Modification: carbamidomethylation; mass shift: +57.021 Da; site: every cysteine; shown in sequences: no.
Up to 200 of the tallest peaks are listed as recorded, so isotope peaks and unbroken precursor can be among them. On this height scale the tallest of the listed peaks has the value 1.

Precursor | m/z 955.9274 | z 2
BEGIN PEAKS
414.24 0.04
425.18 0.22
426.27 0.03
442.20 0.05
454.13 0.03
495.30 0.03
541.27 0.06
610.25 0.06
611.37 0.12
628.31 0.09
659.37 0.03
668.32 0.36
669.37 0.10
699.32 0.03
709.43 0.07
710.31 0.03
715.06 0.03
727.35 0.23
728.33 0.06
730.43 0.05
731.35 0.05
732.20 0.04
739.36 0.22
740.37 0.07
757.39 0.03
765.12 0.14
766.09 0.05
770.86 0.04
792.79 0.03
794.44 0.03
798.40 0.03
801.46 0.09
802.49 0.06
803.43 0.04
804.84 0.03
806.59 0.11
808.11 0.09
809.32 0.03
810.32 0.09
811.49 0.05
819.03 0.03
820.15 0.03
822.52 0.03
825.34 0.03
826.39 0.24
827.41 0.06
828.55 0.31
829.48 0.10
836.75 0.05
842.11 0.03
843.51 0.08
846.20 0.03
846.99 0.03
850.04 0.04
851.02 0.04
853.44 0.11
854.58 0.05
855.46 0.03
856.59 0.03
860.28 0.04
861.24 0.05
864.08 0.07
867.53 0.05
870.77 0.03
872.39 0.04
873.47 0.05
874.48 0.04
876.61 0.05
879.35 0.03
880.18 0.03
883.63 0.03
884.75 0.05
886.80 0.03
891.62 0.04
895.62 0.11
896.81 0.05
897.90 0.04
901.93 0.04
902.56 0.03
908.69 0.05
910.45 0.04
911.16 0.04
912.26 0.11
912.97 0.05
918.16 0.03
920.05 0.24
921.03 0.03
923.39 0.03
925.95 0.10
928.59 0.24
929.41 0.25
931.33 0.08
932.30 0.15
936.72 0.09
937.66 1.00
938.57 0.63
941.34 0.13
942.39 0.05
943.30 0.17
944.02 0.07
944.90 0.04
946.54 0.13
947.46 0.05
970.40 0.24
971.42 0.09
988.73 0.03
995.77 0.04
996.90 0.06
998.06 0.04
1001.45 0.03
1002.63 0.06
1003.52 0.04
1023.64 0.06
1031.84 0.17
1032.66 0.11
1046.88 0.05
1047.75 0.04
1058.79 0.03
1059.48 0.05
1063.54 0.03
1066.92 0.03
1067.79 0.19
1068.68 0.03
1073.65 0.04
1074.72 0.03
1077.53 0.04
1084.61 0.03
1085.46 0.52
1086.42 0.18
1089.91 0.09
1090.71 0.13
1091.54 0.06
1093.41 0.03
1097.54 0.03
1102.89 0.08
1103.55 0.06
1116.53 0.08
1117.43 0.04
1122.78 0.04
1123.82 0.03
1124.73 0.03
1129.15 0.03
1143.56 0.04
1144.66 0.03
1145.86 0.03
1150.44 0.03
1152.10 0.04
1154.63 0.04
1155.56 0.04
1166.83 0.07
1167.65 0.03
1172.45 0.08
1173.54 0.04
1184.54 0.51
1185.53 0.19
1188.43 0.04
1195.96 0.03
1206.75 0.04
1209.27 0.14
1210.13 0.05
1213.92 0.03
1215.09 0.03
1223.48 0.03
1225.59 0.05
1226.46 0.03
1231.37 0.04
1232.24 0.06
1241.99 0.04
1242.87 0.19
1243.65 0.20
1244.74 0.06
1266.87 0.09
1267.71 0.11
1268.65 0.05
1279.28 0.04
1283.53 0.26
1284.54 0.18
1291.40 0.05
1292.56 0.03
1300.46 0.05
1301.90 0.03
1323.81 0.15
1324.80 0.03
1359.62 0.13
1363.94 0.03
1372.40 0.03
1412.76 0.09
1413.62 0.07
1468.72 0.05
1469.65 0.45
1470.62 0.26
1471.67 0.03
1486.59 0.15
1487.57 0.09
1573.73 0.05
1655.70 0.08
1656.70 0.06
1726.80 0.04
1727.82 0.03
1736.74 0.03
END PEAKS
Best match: SPAWGEVVDCAAGWSYR (99%)
Formula: C85H119N23O26S
Backbone bonds with an ion: 15 of 16
Organism: Chlamydomonas reinhardtii
Observed mass: 1909.840 Da
Residues whose order the peaks leave open: S1-P2
Marked peaks: 1085.46 [y9]; 1184.54 [y10]; 1469.65 [y13]; 668.32 [y5]; 828.55 [y14++]; 1470.62 [y13 M+1]; 1283.53 [y11]; 826.39 [b8]; 970.40 [y8]; 727.35 [b7]; 739.36 [y6]; 425.18 [y3]; 1243.65 [b12]; 1185.53 [y10 M+1]; 1284.54 [y11 M+1]; 1086.42 [y9 M+1]; 1486.59 [b14]; 941.34 [b9]; 611.37 [y4]; 669.37 [y5 M+1]; 971.42 [y8 M+1]; 1487.57 [b14 M+1]; 810.32 [y7]; 1412.76 [y12]; 628.31 [b6]; 1655.70 [y14]; 1172.45 [b11]; 709.43 [b7-H2O]; 740.37 [y6 M+1]; 1413.62 [y12 M+1]; 1244.74 [b12 M+1]; 827.41 [b8 M+1]; 610.25 [b6-H2O]; 728.33 [b7 M+1]; 1656.70 [y14 M+1]; 1468.72 [b14-H2O]; 811.49 [y7 M+1]; 442.20 [b4]; 942.39 [b9 M+1]; 1573.73 [b15]; 1225.59 [b12-H2O]; 1173.54 [b11 M+1]; 414.24 [a4]; 1726.80 [y15]; 699.32 [a7]; 923.39 [b9-H2O]; 1226.46 [b12-H2O M+1]; 1736.74 [b16]; 710.31 [b7-H2O M+1]; 426.27 [y3 M+1]; 1727.82 [y15 M+1]

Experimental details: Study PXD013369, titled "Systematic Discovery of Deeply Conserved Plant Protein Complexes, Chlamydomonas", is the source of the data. The sample was prepared from Chlamydomonas reinhardtii. Sample conditions: run type: fraction series; strain: UTEX 2337 (cell wall-less); material: whole cells; extract: nuclear extract (CelLytic PN kit); method: size exclusion fractionation (BioSep-SEC-s4000), Orbitrap Fusion; fraction: 14. Protease for the digest: trypsin. Low-resolution MS/MS; allow 0.5 m/z on fragment masses.